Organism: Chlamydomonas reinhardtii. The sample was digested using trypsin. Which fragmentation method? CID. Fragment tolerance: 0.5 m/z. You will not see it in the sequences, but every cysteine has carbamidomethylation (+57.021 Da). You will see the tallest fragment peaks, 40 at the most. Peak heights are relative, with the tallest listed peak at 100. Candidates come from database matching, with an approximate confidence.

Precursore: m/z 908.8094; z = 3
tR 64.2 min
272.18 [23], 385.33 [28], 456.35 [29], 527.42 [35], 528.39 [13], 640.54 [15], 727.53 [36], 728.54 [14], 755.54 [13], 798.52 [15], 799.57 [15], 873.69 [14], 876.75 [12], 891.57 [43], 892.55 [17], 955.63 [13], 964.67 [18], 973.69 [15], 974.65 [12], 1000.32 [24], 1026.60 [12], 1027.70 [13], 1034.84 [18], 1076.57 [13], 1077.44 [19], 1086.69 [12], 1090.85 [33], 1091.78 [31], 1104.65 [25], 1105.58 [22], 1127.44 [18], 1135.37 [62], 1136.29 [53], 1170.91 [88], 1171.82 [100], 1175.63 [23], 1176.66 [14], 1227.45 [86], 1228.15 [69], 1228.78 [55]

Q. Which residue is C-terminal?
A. R (arginine).

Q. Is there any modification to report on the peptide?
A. No.

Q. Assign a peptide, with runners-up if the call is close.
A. VQITVDVFAMAMQYTDLASLAAIPR
Est. probability: 99%

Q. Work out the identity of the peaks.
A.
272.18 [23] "y2", 385.33 [28] "y3", 456.35 [29] "y4", 527.42 [35] "y5", 528.39 [13] "y5 M+1", 640.54 [15] "y6", 727.53 [36] "y7", 728.54 [14] "y7 M+1", 755.54 [13] "b7", 798.52 [15] "y8", 799.57 [15] "b14 2+", 873.69 [14] "?", 876.75 [12] "y16 2+", 891.57 [43] "?", 892.55 [17] "?", 955.63 [13] "b9-H2O", 964.67 [18] "?", 973.69 [15] "b9", 974.65 [12] "?", 1000.32 [24] "?", 1026.60 [12] "y10", 1027.70 [13] "?", 1034.84 [18] "?", 1076.57 [13] "?", 1077.44 [19] "?", 1086.69 [12] "b10-H2O", 1090.85 [33] "b20-H2O 2+", 1091.78 [31] "?", 1104.65 [25] "b10", 1105.58 [22] "b10 M+1", 1127.44 [18] "?", 1135.37 [62] "b21 2+", 1136.29 [53] "?", 1170.91 [88] "b22 2+", 1171.82 [100] "?", 1175.63 [23] "b11", 1176.66 [14] "b11 M+1", 1227.45 [86] "b23 2+", 1228.15 [69] "?", 1228.78 [55] "?"

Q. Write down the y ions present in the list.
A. y2, y3, y4, y5, y6, y7, y8, y10 and y16.

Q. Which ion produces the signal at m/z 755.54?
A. It is b7 at m/z 755.54: the first 7 residues (VQITVDV), charge 1+.